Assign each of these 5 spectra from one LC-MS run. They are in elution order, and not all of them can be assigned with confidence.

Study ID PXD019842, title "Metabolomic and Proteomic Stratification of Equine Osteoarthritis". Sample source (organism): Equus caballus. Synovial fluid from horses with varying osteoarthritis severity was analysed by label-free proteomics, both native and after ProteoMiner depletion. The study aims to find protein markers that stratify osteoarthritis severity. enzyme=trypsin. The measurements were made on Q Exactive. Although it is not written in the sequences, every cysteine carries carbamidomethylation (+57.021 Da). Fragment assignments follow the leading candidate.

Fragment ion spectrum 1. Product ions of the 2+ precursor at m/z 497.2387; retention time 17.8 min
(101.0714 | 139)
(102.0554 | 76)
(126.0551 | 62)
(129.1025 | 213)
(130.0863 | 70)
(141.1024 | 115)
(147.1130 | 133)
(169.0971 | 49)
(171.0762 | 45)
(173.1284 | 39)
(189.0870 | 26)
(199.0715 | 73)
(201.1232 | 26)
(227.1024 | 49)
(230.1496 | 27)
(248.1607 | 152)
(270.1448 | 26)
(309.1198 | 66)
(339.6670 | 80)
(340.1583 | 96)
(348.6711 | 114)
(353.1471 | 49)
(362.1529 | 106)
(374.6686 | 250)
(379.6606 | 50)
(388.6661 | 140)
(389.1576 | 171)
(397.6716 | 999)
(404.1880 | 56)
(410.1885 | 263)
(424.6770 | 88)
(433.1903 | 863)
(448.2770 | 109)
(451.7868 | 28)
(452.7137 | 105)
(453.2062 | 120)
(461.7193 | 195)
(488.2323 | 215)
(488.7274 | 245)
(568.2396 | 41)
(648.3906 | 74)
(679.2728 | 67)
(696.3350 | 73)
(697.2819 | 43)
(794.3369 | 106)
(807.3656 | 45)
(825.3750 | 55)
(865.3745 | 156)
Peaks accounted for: no assignments
Top candidate: unknown
Precursor neutral mass: 992.463 Da

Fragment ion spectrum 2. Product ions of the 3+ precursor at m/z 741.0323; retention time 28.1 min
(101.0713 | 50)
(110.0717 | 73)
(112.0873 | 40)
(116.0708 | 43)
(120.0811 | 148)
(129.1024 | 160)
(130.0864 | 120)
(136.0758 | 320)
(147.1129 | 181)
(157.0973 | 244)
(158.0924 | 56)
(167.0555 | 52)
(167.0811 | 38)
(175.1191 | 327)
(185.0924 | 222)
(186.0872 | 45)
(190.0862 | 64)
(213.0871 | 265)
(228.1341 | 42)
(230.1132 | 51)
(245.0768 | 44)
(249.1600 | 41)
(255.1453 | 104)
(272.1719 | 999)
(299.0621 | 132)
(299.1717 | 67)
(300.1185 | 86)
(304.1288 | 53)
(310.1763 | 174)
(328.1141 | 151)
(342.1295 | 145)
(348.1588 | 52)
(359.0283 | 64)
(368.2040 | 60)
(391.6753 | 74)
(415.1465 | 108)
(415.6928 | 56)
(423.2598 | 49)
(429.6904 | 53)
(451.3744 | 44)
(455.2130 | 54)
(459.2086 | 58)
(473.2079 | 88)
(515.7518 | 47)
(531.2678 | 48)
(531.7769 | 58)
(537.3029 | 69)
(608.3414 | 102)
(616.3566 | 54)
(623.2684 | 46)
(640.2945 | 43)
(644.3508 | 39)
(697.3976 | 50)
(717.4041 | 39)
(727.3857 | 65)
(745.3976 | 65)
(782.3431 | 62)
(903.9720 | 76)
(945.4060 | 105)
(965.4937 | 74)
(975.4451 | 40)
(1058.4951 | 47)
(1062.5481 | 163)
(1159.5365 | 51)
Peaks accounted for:
147.1129	y1
310.1763	y2
423.2598	y3
537.3029	y4
608.3414	y5
965.4937	y8
1062.5481	y9
531.7769	y9^2
903.9720	y15^2
185.0924	b2
300.1185	b3
415.1465	b4
782.3431	b7
391.6753	b7^2
945.4060	b8
473.2079	b8^2
1058.4951	b9
1159.5365	b10
129.1024	y1-18
130.0864	y1-17
167.0811	b2-18
157.0973	a2
299.1717	internal LAN
328.1141	internal PDD
342.1295	internal PDE
368.2040	internal PNR
455.2130	internal PDEL
531.2678	internal PNRY
640.2945	internal PDELAN
644.3508	internal PNRYI
745.3976	internal PNRYIT
112.0873	imm(R-17)
136.0758	imm(Y)
Top candidate: SPDDPNRYITPDELANLYK (confident)
Calculated monoisotopic mass: 2220.0699 Da | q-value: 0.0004 | Precursor neutral mass: 2220.075 Da

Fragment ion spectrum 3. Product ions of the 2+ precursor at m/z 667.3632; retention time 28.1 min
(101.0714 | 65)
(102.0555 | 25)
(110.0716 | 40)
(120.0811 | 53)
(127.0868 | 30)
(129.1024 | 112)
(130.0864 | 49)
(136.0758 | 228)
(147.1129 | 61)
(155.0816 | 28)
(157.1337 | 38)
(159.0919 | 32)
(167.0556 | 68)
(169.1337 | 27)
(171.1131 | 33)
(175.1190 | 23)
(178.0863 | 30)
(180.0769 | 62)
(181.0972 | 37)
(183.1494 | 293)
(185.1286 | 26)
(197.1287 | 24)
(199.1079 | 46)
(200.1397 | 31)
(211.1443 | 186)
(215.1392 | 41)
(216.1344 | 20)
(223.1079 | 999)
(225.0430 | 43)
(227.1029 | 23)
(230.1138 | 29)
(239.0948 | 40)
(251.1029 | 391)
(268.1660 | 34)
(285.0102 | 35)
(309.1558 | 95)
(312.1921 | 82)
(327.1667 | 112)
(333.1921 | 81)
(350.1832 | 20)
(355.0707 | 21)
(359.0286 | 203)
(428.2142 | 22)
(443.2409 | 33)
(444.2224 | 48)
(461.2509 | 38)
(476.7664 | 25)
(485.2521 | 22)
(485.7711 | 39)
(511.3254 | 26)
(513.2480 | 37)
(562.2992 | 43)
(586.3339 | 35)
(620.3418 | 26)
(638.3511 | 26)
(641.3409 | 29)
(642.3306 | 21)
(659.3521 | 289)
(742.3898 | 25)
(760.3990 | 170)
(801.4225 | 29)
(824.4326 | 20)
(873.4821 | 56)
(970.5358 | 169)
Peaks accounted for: no assignments
Top candidate: unknown
Precursor neutral mass: 1332.712 Da

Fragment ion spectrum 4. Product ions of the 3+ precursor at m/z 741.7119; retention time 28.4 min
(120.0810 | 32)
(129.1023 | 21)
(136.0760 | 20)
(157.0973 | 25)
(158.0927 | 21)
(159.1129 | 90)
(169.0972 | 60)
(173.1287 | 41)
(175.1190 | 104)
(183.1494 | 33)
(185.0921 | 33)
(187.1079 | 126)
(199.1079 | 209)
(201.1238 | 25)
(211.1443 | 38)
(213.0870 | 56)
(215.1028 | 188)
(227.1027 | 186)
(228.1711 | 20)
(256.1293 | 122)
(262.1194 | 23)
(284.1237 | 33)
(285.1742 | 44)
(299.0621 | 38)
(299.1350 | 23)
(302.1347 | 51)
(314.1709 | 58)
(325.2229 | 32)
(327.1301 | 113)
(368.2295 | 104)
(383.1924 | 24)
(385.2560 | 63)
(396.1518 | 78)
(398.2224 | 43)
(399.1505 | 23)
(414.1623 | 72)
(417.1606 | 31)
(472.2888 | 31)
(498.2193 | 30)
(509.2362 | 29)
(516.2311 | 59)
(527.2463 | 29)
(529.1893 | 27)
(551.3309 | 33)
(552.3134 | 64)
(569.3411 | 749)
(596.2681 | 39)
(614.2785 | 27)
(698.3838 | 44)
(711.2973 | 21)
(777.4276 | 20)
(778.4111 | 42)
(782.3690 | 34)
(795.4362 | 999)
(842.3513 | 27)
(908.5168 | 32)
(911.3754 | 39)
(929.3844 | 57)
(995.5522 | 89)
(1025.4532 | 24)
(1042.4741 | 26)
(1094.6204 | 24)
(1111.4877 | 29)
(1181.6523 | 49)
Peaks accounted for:
175.1190	y1
516.2311	y4
842.3513	y8
398.2224	b3
795.4362	b8
158.0927	y1-17
185.0921	y3-18^2
498.2193	y4-18
596.2681	y5-17
711.2973	y6-17
777.4276	b8-18
120.0810	imm(F)
Top candidate: FLHVVAGADTKGKGGGDPEDPR (possible)
Precursor neutral mass: 2222.114 Da

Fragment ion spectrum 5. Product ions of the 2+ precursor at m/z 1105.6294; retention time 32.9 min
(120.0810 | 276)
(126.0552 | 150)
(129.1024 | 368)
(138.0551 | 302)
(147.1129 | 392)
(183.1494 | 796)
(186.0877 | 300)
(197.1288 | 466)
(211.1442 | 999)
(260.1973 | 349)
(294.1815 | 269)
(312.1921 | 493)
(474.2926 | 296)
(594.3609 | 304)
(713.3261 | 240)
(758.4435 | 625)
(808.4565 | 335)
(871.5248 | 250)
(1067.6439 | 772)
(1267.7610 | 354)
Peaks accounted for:
147.1129	y1
260.1973	y2
474.2926	y4
758.4435	y7
871.5248	y8
1067.6439	y10
1267.7610	y12
211.1442	b2
129.1024	y1-18
183.1494	a2
186.0877	internal GQ
197.1288	internal PV
294.1815	internal PIT-18
312.1921	internal PIT
594.3609	internal PVIGQV
Top candidate: IPITCTASVSLPVIGQVVDLK (probable)
Calculated monoisotopic mass: 2209.2392 Da | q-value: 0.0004 | Precursor neutral mass: 2209.244 Da